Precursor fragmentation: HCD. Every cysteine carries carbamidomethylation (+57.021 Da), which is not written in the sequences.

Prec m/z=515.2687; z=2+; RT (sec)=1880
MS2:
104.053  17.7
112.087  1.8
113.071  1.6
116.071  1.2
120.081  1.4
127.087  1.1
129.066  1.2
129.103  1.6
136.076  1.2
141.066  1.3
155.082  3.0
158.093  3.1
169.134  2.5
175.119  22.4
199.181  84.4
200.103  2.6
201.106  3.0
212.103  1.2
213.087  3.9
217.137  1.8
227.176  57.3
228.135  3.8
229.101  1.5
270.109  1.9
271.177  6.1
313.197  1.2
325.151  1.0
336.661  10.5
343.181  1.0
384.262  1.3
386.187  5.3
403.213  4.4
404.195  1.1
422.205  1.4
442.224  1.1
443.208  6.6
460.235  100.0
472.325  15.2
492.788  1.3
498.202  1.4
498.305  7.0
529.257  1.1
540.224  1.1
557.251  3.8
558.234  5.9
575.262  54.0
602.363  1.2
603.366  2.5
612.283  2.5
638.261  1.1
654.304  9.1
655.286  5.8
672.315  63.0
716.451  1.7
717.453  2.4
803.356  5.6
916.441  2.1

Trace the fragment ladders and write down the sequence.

The precursor, m/z 515.2687 with charge state 2+, has neutral mass 1028.523 Da.

y series from the C-terminal end, starting value H2O + H+ (19.018):
y1 175.119: +156.101 = R
y3 403.213: +228.094 = possibly D + L/I, or E + V, or M + P, or N + N (order not shown)
y4 460.235: +57.022 = G
y5 575.262: +115.027 = tentatively D
y6 672.315: +97.053 = P
y7 803.356: +131.041 = M
y8 916.441: +113.085 = L/I
Remainder from the last y ion to MH+: 113.09 = L/I

Combined: LLMP<gap 115.027>G<gap 228.094>R. These steps give only the mass of each gap. Leu and Ile weigh the same, so both are written L.

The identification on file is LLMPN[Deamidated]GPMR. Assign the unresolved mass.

Gap 115.027 -> N[Deamidated] (115.027)
Gap 228.094 -> PM (228.093)
Calculated mass 1028.515 Da; observed 1028.523 Da.

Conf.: firm, 99%
Assignments: 175.12 is y1, 403.21 is y3, 460.24 is y4, 575.26 is y5, 672.32 is y6, 336.66 is y6++, 803.36 is y7, 916.44 is y8, 227.18 is b2, 158.09 is y1-NH3, 386.19 is y3-NH3, 442.22 is y4-H2O, 443.21 is y4-NH3, 558.23 is y5-NH3, 655.29 is y6-NH3, 199.18 is a2, 127.09 is int GP-CO, 155.08 is int GP, 201.11 is int MP-CO, 213.09 is int PN[Deamidated], 229.10 is int MP, 270.11 is int PN[Deamidated]G, 498.20 is int PN[Deamidated]GPM, 104.05 is immonium M, 112.09 is immonium R-NH3